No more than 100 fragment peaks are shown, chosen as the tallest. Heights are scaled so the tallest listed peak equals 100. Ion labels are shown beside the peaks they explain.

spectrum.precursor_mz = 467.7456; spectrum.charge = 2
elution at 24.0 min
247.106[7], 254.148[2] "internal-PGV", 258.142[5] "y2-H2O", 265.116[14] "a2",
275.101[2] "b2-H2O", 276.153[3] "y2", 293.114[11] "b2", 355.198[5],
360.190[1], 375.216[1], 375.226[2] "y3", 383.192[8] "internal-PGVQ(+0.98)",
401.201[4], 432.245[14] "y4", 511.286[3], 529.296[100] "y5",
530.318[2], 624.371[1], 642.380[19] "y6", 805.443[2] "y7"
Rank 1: EYIPGVQ(+0.98)K (99%)
Modified residues: deamidation on Q7; Molecular formula: C43H67N9O14; Calculated monoisotopic mass: 933.4807 Da; Matched intensity: 88%; Cleavages seen: 6 of 7; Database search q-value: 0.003; From protein: Elongation factor G (fusA, B8H414); Protein's organism: Caulobacter vibrioides; Order not fixed by the main ion series: Q7-K8

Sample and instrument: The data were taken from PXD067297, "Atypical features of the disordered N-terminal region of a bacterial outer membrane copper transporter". Taxon: Caulobacter vibrioides NA1000. Recorded for this sample: strain: NA1000; medium: PYE. The proteins were cleaved with trypsin. Spectrometer: timsTOF Pro.